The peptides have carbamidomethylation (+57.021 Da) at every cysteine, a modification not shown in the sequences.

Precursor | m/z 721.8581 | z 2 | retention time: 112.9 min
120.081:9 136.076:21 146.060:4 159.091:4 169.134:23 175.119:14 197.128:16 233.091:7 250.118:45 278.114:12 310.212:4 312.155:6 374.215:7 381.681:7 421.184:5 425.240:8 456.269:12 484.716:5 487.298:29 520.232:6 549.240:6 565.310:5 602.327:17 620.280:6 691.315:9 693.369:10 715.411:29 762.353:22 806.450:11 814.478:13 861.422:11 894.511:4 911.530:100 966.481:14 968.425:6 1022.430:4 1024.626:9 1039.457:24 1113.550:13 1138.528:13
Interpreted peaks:
- immonium Y, 136.076
- y1, 175.119
- y7, 966.481
- y8, 1113.550
- y6, 806.450
- y5, 693.369
- immonium F, 120.081
- b3-H2O, 312.155
- y4, 565.310
Sequence: ESIFCIQYNIR, 0.99
Monoisotopic mass: 1441.7024 Da
Error: -0.5 ppm
Explained intensity: 18%
Observed mass: 1441.702 Da
Residues whose order the peaks leave open: E1-I3, Y8-I10
Apparently also in the isolation window: NYPEGHQAAAVLPVLDLAQR/3 at m/z 721.38, with b2 278.114, y3 374.215, y4 487.298, y5 602.327, y6 715.411, y7 814.478, y8 911.530, b9 968.425, b10 1039.457, b11 1138.528

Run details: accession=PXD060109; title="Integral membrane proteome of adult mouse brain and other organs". The sample analysed here came from Mus musculus. The sample: genotype: wild type; material: skeletal muscle; extract: integral membrane fraction (carbonate-extracted); time: adult. Digestion was done with trypsin.